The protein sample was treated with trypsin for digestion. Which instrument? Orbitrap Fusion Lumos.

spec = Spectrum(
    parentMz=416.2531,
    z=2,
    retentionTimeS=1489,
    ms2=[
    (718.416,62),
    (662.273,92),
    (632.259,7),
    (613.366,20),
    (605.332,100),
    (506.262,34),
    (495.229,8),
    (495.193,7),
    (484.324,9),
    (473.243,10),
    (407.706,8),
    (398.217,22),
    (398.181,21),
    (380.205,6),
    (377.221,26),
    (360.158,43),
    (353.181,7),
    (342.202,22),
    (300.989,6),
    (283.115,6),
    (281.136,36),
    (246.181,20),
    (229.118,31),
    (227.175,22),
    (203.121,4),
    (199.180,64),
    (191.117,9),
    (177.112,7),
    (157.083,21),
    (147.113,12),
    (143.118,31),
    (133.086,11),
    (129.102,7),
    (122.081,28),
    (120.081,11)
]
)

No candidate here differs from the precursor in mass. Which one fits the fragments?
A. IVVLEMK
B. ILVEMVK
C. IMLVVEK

ILVEMVK, option B. For the b and y ions, the match counts are 2 for A, 7 for B and 2 for C.

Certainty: 0.99
Labelled peaks: 129.102 -> y1-H2O, 147.113 -> y1, 199.180 -> a2, 227.175 -> b2, 229.118 -> internal-VE, 246.181 -> y2, 342.202 -> internal-LVE, 360.158 -> internal-VEM, 377.221 -> y3, 473.243 -> internal-LVEM, 506.262 -> y4, 605.332 -> y5, 718.416 -> y6